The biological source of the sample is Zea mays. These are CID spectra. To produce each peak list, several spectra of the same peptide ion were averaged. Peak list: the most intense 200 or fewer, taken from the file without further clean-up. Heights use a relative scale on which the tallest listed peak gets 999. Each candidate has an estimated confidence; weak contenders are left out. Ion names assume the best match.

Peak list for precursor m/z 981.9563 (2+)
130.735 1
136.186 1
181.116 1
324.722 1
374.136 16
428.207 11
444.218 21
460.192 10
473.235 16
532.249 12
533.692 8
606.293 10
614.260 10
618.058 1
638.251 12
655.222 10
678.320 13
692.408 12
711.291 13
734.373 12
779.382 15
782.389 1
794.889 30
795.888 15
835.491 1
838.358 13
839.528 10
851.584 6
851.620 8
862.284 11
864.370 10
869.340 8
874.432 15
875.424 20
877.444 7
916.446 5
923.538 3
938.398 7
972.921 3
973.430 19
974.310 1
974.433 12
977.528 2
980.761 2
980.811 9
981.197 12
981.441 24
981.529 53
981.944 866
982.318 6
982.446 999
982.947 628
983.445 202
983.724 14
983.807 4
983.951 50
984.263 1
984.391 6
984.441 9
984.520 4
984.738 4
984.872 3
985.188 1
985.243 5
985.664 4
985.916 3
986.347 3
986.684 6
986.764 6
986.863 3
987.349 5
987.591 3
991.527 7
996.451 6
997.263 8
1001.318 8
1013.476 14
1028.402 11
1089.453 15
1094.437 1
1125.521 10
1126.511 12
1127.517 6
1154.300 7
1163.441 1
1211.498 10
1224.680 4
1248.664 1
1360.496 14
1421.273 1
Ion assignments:
  444.218 y4
  678.320 y6 +FS
  874.432 y8 +PV
  1125.521 y10 +NH
  794.889 y15(2+)
  838.358 b9
  1089.453 b11 +NH
  972.921 precursor-H2O(2+)
  973.430 precursor-NH3(2+)
  981.944 precursor(2+)
  982.446 precursor(2+) iso1
  982.947 precursor(2+) iso2
  983.445 precursor(2+) iso3
  1126.511 y10 iso1
  1127.517 y10 iso2
Top hit: SGDDLGGHVNHPVFSPDGR
Estimated probability: 0.90
Competing matches: -
Modified residues: none | Formula: C83H123N27O29 | Share of listed intensity explained: 82% | Bond coverage: 5 of 18 | Order not fixed by the main ion series: S1-D4, L5-V9, N10-H11, P12-V13, F14-S15, P16-R19